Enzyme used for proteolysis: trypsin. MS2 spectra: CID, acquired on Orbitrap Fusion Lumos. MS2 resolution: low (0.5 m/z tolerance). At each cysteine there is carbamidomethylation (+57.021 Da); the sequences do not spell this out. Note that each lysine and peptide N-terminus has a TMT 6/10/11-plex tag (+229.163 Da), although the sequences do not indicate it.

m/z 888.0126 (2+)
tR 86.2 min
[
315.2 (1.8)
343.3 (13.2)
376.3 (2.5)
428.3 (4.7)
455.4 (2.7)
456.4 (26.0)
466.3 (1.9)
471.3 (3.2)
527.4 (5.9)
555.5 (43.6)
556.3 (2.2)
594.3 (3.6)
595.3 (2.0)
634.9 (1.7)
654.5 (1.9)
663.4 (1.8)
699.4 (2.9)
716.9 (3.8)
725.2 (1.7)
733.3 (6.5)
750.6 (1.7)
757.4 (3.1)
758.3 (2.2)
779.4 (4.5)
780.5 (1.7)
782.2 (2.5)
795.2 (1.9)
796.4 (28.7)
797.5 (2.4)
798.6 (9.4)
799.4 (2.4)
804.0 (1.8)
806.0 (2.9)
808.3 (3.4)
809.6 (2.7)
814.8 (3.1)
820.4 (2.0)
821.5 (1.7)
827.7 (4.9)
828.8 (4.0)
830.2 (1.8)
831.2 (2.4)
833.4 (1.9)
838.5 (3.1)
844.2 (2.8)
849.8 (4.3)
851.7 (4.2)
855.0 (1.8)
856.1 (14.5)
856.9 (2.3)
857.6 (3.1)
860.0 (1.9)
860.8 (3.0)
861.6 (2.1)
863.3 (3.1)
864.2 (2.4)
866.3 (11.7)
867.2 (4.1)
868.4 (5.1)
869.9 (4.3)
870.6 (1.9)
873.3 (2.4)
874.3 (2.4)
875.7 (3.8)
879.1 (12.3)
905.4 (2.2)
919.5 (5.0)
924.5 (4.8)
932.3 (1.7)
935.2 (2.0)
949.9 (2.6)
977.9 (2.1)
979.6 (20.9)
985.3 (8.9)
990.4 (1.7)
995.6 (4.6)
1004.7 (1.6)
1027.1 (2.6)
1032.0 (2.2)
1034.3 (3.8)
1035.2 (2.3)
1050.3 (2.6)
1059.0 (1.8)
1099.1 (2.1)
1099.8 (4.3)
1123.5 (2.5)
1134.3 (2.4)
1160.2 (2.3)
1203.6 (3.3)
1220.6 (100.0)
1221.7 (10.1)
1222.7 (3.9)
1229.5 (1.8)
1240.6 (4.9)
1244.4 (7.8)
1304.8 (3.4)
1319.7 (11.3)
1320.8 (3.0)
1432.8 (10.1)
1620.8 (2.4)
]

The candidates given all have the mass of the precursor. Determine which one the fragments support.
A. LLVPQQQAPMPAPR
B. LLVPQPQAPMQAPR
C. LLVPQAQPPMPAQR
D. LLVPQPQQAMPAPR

Option C. Matches among the b and y ions: 11 for A, 13 for B, 17 for C and 10 for D.

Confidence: 99%
Annotation: b1 (343.3), a2 (428.3), b2 (456.4), y4 (471.3), a3 (527.4), b3 (555.5), b3 isotope (556.3), y6 (699.4), y13²⁺ (716.9), y7-NH3 (779.4), y7 (796.4), y7 isotope (797.5), b6 (851.7), precursor-H2O²⁺ (879.1), y8 (924.5), b7 (979.6), y9 (995.6), y10 (1123.5), y11-NH3 (1203.6), y11 (1220.6), y11 isotope (1221.7), b10 (1304.8), y12 (1319.7), y12 isotope (1320.8), y13 (1432.8)